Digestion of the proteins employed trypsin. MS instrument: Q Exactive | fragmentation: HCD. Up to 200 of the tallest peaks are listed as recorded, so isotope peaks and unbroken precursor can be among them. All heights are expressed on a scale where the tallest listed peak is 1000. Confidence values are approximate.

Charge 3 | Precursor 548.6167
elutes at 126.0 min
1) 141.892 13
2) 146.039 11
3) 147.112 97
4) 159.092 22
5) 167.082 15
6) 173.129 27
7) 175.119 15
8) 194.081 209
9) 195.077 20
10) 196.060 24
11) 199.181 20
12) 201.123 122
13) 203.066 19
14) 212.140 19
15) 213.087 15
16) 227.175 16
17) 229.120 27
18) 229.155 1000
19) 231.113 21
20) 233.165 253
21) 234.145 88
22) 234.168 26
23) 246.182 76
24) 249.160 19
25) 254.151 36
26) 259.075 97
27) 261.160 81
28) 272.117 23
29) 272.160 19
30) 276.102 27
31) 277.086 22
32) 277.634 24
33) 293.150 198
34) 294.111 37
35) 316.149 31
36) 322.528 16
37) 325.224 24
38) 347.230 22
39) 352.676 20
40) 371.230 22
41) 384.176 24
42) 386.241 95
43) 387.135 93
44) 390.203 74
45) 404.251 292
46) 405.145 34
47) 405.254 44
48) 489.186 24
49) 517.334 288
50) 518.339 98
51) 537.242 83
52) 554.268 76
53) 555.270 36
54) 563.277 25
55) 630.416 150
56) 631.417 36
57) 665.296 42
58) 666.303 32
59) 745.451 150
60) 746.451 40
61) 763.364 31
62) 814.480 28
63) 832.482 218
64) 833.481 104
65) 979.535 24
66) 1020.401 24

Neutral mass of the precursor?
A neutral mass of 1642.828 Da follows from (m/z − 1.00728) × 3.

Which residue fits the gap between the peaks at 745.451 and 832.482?
The separation is 87.031, consistent with serine (S) at residue mass 87.032.

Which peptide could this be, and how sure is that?
- FIEM(+15.99)QFSDILGTVK - 0.99

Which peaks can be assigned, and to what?
y1 (147.112), y2 (246.182), y3 (347.230), y4 (404.251), y5 (517.334), y6 (630.416), y7 (745.451), y8 (832.482), y9 (979.535), b2 (261.160), b3 (390.203), b4 (537.242), b5 (665.296), y2-NH3 (229.155), y4-H2O (386.241), y8-H2O (814.480), a2 (233.165), internal TV-CO (173.129), internal IL-CO (199.181), internal TV (201.123), internal SD (203.066), internal IL (227.175), internal DI (229.120), internal LGT-H2O (254.151), internal EM(+15.99)-H2O (259.075), internal LGT (272.160), internal M(+15.99)Q (276.102), internal EM(+15.99) (277.086), internal SDI (316.149), internal LGTV (371.230), internal EM(+15.99)Q-H2O (387.135), internal EM(+15.99)Q (405.145), a2 M+1 (234.168), y4 M+1 (405.254), y5 M+1 (518.339), y6 M+1 (631.417), b5 M+1 (666.303), y7 M+1 (746.451), y8 M+1 (833.481)

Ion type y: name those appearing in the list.
y1, y2, y3, y4, y5, y6, y7, y8 and y9.